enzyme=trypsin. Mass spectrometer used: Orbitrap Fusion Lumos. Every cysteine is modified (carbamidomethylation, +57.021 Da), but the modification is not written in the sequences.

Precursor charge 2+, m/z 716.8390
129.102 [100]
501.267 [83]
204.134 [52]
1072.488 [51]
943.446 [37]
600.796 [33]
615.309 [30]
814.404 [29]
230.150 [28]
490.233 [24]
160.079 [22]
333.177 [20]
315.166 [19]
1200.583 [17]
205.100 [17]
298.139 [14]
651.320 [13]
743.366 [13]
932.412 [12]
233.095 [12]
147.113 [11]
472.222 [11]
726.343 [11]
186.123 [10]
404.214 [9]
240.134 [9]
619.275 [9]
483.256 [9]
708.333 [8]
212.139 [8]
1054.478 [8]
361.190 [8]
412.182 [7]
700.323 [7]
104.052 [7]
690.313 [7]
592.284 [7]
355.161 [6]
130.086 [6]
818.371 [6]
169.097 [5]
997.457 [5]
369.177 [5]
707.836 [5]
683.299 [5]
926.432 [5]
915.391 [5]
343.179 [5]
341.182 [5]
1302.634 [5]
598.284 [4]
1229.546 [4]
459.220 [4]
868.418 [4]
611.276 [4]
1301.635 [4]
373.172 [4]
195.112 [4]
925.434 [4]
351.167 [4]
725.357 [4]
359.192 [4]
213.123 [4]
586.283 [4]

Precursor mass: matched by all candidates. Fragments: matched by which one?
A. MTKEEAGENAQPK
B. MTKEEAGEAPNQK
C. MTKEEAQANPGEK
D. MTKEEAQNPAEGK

Answer: D
Ion types: b and y; matched: 15 for A, 15 for B, 18 for C and 23 for D.

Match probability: 0.99
Interpreted peaks: 104.052 is Imm-M; 129.102 is y(1)-H2O+; 130.086 is y(1)-NH3+; 147.113 is y(1)+; 169.097 is int PA; 186.123 is y(2)-H2O+; 204.134 is y(2)+; 205.100 is a(2)+; 212.139 is int TK-H2O; 230.150 is int TK; 233.095 is b(2)+; 298.139 is int PAE; 315.166 is y(3)-H2O+; 333.177 is y(3)+; 341.182 is int TKE-H2O; 343.179 is b(3)-H2O+; 355.161 is int PAEG; 359.192 is int TKE; 361.190 is b(3)+; 404.214 is y(4)+; 412.182 is int NPAE; 472.222 is y(9)++; 483.256 is y(5)-H2O+; 490.233 is b(4)+; 501.267 is y(5)+; 592.284 is y(11)-NH3++; 598.284 is y(6)-NH3+; 600.796 is y(11)++; 615.309 is y(6)+; 619.275 is b(5)+; 651.320 is y(12)++; 690.313 is b(6)+; 707.836 is parent-H2O++; 708.333 is parent-NH3++; 725.357 is y(7)-H2O+; 726.343 is y(7)-NH3+; 743.366 is y(7)+; 814.404 is y(8)+; 818.371 is b(7)+; 915.391 is b(8)-NH3+; 925.434 is y(9)-H2O+; 932.412 is b(8)+; 943.446 is y(9)+; 1054.478 is y(10)-H2O+; 1072.488 is y(10)+; 1200.583 is y(11)+; 1229.546 is b(11)+; 1301.635 is y(12)+; 1302.634 is y(12)+ isotope